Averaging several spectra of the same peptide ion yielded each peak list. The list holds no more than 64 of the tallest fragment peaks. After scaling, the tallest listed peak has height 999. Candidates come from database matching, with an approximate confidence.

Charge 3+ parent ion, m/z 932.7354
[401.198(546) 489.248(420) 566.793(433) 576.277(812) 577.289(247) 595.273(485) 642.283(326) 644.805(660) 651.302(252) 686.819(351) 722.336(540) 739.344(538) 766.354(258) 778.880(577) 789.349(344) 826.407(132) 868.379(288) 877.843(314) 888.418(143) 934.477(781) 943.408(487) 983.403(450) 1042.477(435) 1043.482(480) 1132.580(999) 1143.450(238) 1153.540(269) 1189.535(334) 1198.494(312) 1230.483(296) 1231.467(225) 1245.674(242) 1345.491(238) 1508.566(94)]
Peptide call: ESLAPC[Carbamidomethyl]DVAVFVYDSC[Carbamidomethyl]DEYSWQR
Probability: 0.99
Next best: none
Modifications: carbamidomethylation on C6 and carbamidomethylation on C16
Theoretical neutral mass: 2795.1843 Da
Intensity explained: 56%
Bond coverage: 13 of 22
Matched peaks:
[401.198(546)[b4] 489.248(420)[y3] 566.793(433)[unknown] 576.277(812)[y4] 577.289(247)[y4 M+1] 595.273(485)[unknown] 642.283(326)[int PC[Carbamidomethyl]DVAV] 644.805(660)[unknown] 651.302(252)[unknown] 686.819(351)[unknown] 722.336(540)[y5-17] 739.344(538)[y5] 766.354(258)[unknown] 778.880(577)[unknown] 789.349(344)[unknown] 826.407(132)[unknown] 868.379(288)[y6] 877.843(314)[y13^2+] 888.418(143)[unknown] 934.477(781)[unknown] 943.408(487)[b9] 983.403(450)[y7] 1042.477(435)[b10] 1043.482(480)[b10 M+1] 1132.580(999)[unknown] 1143.450(238)[y8] 1153.540(269)[unknown] 1189.535(334)[b11] 1198.494(312)[y19^2+] 1230.483(296)[y9] 1231.467(225)[y9 M+1] 1245.674(242)[unknown] 1345.491(238)[y10] 1508.566(94)[y11]]

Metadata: This sample is of Zea mays origin. Fragmentation | CID.